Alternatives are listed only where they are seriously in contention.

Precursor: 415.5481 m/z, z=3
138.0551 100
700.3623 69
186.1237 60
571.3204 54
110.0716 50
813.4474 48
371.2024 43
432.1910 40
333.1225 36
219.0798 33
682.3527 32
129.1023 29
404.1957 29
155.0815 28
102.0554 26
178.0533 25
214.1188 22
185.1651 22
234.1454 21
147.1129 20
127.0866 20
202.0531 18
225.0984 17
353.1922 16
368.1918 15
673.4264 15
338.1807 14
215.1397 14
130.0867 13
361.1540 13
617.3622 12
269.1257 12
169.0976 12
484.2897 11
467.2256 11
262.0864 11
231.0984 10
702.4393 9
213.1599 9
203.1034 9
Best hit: AM(ox)NVIESLHSK
Reliability: high
Chemical formula: C52H89N15O18S | Calculated mass: 1243.6231 Da | Precursor error: -0.5 ppm | Explained intensity: 77% | Cleavages seen: 9 of 10 | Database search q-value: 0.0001
Marked peaks:
m/z 102.0554: immonium E
m/z 110.0716: immonium H
m/z 129.1023: y1-H2O+
m/z 130.0867: y1-NH3+
m/z 147.1129: y1+
m/z 155.0815: b2-CH4SO+
m/z 185.1651: internal-VI-CO
m/z 186.1237: internal-NV-CO
m/z 213.1599: internal-VI
m/z 214.1188: internal-NV
m/z 219.0798: b2+
m/z 225.0984: internal-HS
m/z 234.1454: y2+
m/z 262.0864: internal-M(ox)N
m/z 269.1257: b3-CH4SO+
m/z 333.1225: b3+
m/z 338.1807: internal-SLH
m/z 353.1922: y3-H2O+
m/z 361.1540: internal-M(ox)NV
m/z 368.1918: b4-CH4SO+
m/z 371.2024: y3+
m/z 404.1957: a4+
m/z 432.1910: b4+
m/z 467.2256: internal-ESLH
m/z 484.2897: y4+
m/z 571.3204: y5+
m/z 682.3527: y6-H2O+
m/z 700.3623: y6+
m/z 813.4474: y7+

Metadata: Proteins were digested with trypsin. Setup: Q Exactive, HCD.